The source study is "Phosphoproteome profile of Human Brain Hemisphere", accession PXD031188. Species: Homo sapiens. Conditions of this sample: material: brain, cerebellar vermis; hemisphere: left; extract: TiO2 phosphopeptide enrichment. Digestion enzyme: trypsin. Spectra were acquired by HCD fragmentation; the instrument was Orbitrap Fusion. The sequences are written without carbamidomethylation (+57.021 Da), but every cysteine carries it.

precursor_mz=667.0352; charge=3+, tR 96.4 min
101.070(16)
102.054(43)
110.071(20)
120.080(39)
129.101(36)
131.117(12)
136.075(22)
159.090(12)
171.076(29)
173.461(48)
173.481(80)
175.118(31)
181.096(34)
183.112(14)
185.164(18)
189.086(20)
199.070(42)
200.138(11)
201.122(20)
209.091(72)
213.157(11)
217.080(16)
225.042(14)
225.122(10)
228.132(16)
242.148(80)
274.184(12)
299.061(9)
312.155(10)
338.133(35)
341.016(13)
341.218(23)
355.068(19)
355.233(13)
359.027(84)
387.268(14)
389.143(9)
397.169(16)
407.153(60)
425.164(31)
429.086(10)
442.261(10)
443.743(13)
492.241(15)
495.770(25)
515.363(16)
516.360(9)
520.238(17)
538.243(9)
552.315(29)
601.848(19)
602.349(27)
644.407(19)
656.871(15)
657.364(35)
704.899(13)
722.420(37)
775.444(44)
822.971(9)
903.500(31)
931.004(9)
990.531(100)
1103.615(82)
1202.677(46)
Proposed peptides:
1. EPESILQVLSQMEKIVR, probability 0.99
Mods: none
Precursor error: +0.9 ppm
Intensity explained: 63%
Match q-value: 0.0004
Source protein: Aspartate aminotransferase, cytoplasmic (GOT1, P17174)
Residues: 277-293
Species: Homo sapiens
Residues the ladder does not order: E1-I5, L6-Q7
Peak assignments: 175.118 is y(1), 274.184 is y(2), 387.268 is y(3), 515.363 is y(4), 644.407 is y(5), 775.444 is y(6), 903.500 is y(7), 990.531 is y(8), 495.770 is y(8)++, 1103.615 is y(9), 552.315 is y(9)++, 1202.677 is y(10), 601.848 is y(10)++, 722.420 is y(12)++, 443.743 is y(7)-NH3++, 656.871 is y(11)-H2O++, 657.364 is y(11)-NH3++, 209.091 is b(2)-H2O, 338.133 is b(3)-H2O, 425.164 is b(4)-H2O, 538.243 is b(5)-H2O, 102.054 is a(1), 183.112 is int(SI-H2O), 185.164 is int(VL-CO), 189.086 is int(ES-CO), 199.070 is int(ES-H2O), 200.138 is int(QV-CO), 201.122 is int(SI), 213.157 is int(VL), 217.080 is int(ES), 228.132 is int(QV), 242.148 is int(LQ), 341.218 is int(LQV), 355.233 is int(ILQ), 389.143 is int(QME), 442.261 is int(SILQ), 101.070 is immonium Q, 602.349 is y(10)++ M+1